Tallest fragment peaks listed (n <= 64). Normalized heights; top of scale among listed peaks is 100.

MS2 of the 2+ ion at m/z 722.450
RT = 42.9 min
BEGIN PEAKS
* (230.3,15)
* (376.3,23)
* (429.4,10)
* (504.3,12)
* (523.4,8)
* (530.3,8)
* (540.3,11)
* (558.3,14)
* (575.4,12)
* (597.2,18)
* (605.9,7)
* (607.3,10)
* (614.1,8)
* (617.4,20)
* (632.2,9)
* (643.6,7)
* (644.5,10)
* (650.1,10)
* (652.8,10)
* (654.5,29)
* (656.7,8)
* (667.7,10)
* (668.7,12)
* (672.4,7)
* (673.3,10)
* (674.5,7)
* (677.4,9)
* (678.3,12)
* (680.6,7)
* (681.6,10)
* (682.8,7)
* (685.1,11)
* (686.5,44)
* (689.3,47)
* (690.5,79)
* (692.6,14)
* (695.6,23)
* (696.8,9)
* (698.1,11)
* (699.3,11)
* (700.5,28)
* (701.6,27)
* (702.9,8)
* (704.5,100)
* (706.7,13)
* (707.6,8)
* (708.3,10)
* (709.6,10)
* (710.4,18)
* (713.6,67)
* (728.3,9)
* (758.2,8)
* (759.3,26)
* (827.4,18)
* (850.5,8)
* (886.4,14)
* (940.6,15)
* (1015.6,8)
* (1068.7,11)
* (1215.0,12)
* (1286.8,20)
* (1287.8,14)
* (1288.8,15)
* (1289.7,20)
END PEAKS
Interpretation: [+229.1629]-AQEK[+42.0106]VLQK[+229.1629]
Reliability: 0.99
Alternative assignments: none
Modifications: a TMT 6/10/11-plex tag on the N-terminus, acetylation on K4 and a TMT 6/10/11-plex tag on K8; Chemical formula: C59[13C]8H116N14[15N]2O18; Theoretical neutral mass: 1442.8863 Da; Bonds covered: 6 of 7; Residues the ladder does not order: A1-Q2
Explained peaks:
* 376.3 = y1
* 504.3 = y2
* 530.3 = a3
* 540.3 = b3-H2O
* 558.3 = b3
* 617.4 = y3
* 710.4 = b4-H2O
* 713.6 = precursor-H2O²⁺
* 728.3 = b4
* 827.4 = b5
* 886.4 = y5
* 940.6 = b6
* 1015.6 = y6
* 1068.7 = b7

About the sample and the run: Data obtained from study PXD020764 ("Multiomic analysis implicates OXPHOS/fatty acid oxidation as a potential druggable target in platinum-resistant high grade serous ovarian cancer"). Sampled organism(s): Homo sapiens. Paired high grade serous ovarian cancer cell lines taken from three patients before and after acquiring platinum resistance were treated with carboplatin (8 and 24 hours) or vehicle, in biological triplicate, and profiled by multiomics to find pathways linked to resistance. These runs are the acetylome of the cell lines, multiplexed as six TMT-10plex groups, each with a pooled bridge channel. Protease used: trypsin. The fragmentation method was CID, and the measurements were made on Orbitrap Fusion. The fragment scans are low resolution (about ±0.5 m/z).